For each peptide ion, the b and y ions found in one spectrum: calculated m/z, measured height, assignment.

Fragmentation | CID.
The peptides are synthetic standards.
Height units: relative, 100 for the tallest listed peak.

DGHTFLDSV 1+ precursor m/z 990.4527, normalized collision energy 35
310.115 3 b3
320.145 1 y3
411.162 17 b4
433.229 1 y4
558.231 27 b5
580.298 3 y5
671.315 63 b6
681.345 7 y6
786.342 100 b7
818.404 32 y7
873.374 66 b8
875.426 12 y8

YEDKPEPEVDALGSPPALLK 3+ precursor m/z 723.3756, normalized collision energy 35
260.197 4 y2
293.113 2 b2
317.148 1 b5^2
319.715 1 y6^2
373.281 4 y3
391.742 1 y8^2
408.140 2 b3
430.195 1 b7^2
444.318 1 y4
448.284 4 y9^2
483.803 2 y10^2
494.717 1 b8^2
536.235 8 b4
541.316 4 y11^2
541.371 4 y5
544.251 3 b9^2
590.850 2 y12^2
601.764 5 b10^2
637.283 53 b11^2
638.424 57 y6
655.372 1 y13^2
693.825 53 b12^2
725.456 1 y7
762.330 5 b6
765.852 38 b14^2
768.419 1 y15^2
782.477 100 y8
814.378 1 b15^2
859.383 1 b7
862.904 1 b16^2
880.993 2 y17^2
895.561 13 y9
898.423 8 b17^2
938.507 2 y18^2
954.965 11 b18^2
966.598 3 y10
988.426 4 b8
1081.625 2 y11
1087.494 2 b9
1180.694 1 y12
1202.521 3 b10
1273.558 9 b11
1386.642 1 b12
1530.696 1 b14

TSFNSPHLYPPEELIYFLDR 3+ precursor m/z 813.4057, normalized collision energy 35
275.653 1 y4^2
290.146 10 y2
357.184 1 y5^2
386.175 1 b7^2
403.230 14 y3
442.717 1 b8^2
450.198 1 b4
470.269 6 y7^2
524.248 4 b9^2
534.790 1 y8^2
537.230 1 b5
550.298 48 y4
572.775 6 b10^2
599.311 1 y9^2
634.283 3 b6
647.838 6 y10^2
696.364 100 y11^2
713.362 81 y5
750.344 31 b13^2
771.342 7 b7
777.896 11 y12^2
826.446 32 y6
884.426 5 b8
902.967 4 y14^2
939.530 13 y7
995.009 6 y16^2
1047.489 51 b9
1052.031 4 y17^2
1068.572 5 y8
1144.542 3 b10
1169.081 3 y19^2
1197.615 2 y9
1241.595 1 b11
1294.668 4 y10
1370.638 2 b12
1391.721 4 y11
1499.680 1 b13
1554.784 1 y12
1612.764 2 b14
1725.848 2 b15

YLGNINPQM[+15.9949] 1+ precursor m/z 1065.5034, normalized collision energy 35
334.176 1 b3
391.165 100 y3
448.219 2 b4
505.208 62 y4
561.303 8 b5
618.292 6 y5
675.346 51 b6
732.334 3 y6
772.399 10 b7
789.356 27 y7
900.457 39 b8
902.440 2 y8

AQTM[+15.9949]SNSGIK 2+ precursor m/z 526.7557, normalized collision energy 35
200.103 14 b2
260.197 1 y2
301.151 3 b3
303.166 1 y6^2
317.218 2 y3
404.250 3 y4
427.208 16 y8^2
448.186 4 b4
491.237 7 y9^2
518.293 100 y5
535.218 1 b5
605.325 13 y6
649.261 1 b6
736.293 2 b7
752.361 14 y7
793.315 1 b8
853.408 71 y8
906.399 5 b9
981.467 1 y9

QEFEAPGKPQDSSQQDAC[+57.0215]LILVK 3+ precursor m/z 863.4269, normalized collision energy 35
246.181 1 y2
258.108 1 b2
293.220 1 y5^2
359.265 7 y3
373.236 1 y6^2
405.177 3 b3
444.217 1 b8^2
466.268 1 y8^2
472.349 5 y4
492.743 1 b9^2
530.297 1 y9^2
534.219 3 b4
585.433 8 y5
594.326 3 y10^2
605.257 17 b5
637.842 1 y11^2
657.802 1 b12^2
681.358 2 y12^2
701.318 3 b13^2
702.309 4 b6
738.872 4 y13^2
745.464 9 y6
759.331 2 b7
765.347 4 b14^2
816.501 17 y7
829.376 9 b15^2
851.427 69 y15^2
886.890 7 b16^2
887.426 7 b8
915.475 3 y16^2
922.408 2 b17^2
931.528 10 y8
943.986 11 y17^2
984.479 6 b9
992.512 100 y18^2
1002.424 3 b18^2
1028.031 31 y19^2
1059.587 12 y9
1092.552 12 y20^2
1112.537 1 b10
1115.508 5 b20^2
1166.086 33 y21^2
1187.645 6 y10
1221.584 4 b22^2
1227.564 2 b11
1230.607 3 y22^2
1274.677 2 y11
1361.709 6 y12
1476.736 1 y13
1529.687 1 b14

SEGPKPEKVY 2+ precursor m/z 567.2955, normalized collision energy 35
182.081 6 y1
217.082 8 b2
250.129 1 b5^2
274.103 3 b3
281.150 16 y2
318.174 1 y5^2
363.177 1 b7^2
371.156 1 b4
382.221 1 y6^2
409.245 4 y3
430.747 3 y7^2
459.258 61 y8^2
476.759 100 b9^2
499.251 4 b5
523.779 1 y9^2
538.287 1 y4
596.304 1 b6
635.340 11 y5
725.346 10 b7
763.435 1 y6
853.441 44 b8
860.488 2 y7
917.509 5 y8
952.510 5 b9
1046.552 1 y9